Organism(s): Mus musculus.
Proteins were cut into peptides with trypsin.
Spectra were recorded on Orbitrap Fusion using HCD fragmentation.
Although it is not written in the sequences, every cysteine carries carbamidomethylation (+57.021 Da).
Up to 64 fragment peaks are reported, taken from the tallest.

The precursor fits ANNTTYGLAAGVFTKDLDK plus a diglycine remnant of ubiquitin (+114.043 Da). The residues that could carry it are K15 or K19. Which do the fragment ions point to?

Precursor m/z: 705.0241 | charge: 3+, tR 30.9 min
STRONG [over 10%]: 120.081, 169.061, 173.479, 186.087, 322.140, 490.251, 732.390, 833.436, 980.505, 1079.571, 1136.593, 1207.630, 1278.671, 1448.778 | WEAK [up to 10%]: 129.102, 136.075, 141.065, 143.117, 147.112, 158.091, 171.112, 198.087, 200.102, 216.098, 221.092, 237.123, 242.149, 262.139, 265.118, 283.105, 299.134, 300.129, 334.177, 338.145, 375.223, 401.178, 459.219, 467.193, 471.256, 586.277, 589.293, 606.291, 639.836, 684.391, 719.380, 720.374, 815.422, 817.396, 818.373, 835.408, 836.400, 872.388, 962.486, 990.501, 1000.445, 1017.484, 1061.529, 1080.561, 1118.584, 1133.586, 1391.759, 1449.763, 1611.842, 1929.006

Evidence: y2 at 262.139, y3 at 375.223 and y4 at 490.251. Fits K15. Does not fit K19. The modification is assigned to K15: ANNTTYGLAAGVFTK[GG]DLDK.

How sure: very strong, 99%
Fragment matches: {"imm F": 120.081, "y1-18": 129.102, "imm Y": 136.075, "int GL-28": 143.117, "y1": 147.112, "a2": 158.091, "b2-17": 169.061, "int GL": 171.112, "b2": 186.087, "int NT-18": 198.087, "int AAG": 200.102, "int NT": 216.098, "int YG": 221.092, "int TY-28": 237.123, "int GLA": 242.149, "y2": 262.139, "int TY": 265.118, "b3-17": 283.105, "b3": 300.129, "int TYG": 322.140, "int YGL": 334.177, "y3": 375.223, "b4": 401.178, "int TK[GG]D": 459.219, "int K[GG]DL": 471.256, "y4": 490.251, "int FTK[GG]D": 606.291, "y11(2+)": 639.836, "y5": 732.390, "y6-18": 815.422, "b8-17": 818.373, "y6": 833.436, "y7-18": 962.486, "y7": 980.505, "y8": 1079.571, "y9-18": 1118.584, "y9": 1136.593, "y10": 1207.630, "y11": 1278.671, "y12": 1391.759, "y13": 1448.778, "y14": 1611.842}